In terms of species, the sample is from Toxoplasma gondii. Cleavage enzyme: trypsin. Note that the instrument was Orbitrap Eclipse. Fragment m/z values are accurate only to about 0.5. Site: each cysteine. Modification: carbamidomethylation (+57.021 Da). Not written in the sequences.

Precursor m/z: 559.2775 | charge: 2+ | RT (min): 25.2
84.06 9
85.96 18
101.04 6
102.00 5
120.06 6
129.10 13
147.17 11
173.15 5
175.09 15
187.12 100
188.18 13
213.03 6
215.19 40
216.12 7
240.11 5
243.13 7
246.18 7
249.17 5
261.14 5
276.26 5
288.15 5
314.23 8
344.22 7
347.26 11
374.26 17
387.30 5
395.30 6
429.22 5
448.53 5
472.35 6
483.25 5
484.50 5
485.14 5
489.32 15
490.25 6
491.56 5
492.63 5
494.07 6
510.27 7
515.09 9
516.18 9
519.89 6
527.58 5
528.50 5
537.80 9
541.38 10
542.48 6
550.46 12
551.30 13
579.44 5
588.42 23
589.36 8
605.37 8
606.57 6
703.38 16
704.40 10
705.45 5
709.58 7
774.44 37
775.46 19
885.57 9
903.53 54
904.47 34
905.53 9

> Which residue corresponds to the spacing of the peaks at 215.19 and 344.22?
The two peaks differ by 129.03; this matches glutamate (E), residue mass 129.04.

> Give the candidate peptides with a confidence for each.
* TLEADVDQAR	confident

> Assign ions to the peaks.
m/z 175.09: y1+
m/z 187.12: a2+
m/z 215.19: b2+
m/z 246.18: y2+
m/z 344.22: b3+
m/z 374.26: y3+
m/z 387.30: a4+
m/z 472.35: y4-NH3+
m/z 489.32: y4+
m/z 490.25: y4+ M+1
m/z 550.46: prec-H2O++
m/z 588.42: y5+
m/z 589.36: y5+ M+1
m/z 703.38: y6+
m/z 774.44: y7+
m/z 775.46: y7+ M+1
m/z 903.53: y8+
m/z 904.47: y8+ M+1

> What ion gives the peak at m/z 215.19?
The peak at m/z 215.19 belongs to b2+, i.e. the first 2 residues (TL), charge 1+.

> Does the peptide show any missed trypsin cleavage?
Zero.

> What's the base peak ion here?
m/z 187.12: a2+, the first 2 residues (TL), charge 1+, minus CO.

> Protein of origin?
Microtubule-associated protein RP/EB family, putative (TGME49_227650, S8G6B6), residues 271 to 280.